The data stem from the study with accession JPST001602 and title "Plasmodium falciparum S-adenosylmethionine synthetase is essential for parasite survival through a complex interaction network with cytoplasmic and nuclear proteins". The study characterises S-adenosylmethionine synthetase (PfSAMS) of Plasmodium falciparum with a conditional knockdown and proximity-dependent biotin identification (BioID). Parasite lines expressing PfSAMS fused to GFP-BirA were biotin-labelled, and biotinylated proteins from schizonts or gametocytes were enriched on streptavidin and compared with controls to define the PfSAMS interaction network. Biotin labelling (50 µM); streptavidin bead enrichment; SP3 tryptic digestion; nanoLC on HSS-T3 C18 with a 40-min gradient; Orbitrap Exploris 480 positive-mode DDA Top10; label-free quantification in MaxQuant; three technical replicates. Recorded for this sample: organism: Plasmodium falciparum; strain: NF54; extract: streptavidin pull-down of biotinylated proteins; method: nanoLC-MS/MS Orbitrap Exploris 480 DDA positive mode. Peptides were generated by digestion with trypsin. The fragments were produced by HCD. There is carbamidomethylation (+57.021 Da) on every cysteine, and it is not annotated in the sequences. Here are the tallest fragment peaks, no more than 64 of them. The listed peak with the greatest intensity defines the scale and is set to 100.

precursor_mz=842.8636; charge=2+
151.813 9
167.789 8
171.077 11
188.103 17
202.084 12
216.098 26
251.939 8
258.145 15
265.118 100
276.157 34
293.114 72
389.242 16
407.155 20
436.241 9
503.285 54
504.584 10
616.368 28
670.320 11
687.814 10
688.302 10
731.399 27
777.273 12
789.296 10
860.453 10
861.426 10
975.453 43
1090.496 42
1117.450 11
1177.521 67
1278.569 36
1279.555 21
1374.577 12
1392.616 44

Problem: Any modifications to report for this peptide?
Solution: No reportable modification.

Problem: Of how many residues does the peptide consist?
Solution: Number of residues: 14.

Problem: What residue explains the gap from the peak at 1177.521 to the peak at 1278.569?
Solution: Observed difference: 101.048. Matching residue: threonine (T). Residue mass: 101.048.

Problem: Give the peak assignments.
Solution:
276.157 → y2
389.242 → y3
503.285 → y4
616.368 → y5
731.399 → y6
975.453 → y8
1090.496 → y9
1177.521 → y10
1278.569 → y11
1392.616 → y12
293.114 → b2
407.155 → b3
258.145 → y2-18
687.814 → y12-18^2+
688.302 → y12-17^2+
265.118 → a2
188.103 → int(NT-28)
216.098 → int(NT)

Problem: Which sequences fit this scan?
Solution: YENTSDDEDINIEK, very high, 99%

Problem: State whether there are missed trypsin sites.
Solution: The peptide contains none.

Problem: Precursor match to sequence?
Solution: Compared with the calculated m/z (842.8629), the error amounts to +0.9 ppm.

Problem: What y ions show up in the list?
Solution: y2, y3, y4, y5, y6, y8, y9, y10, y11 and y12.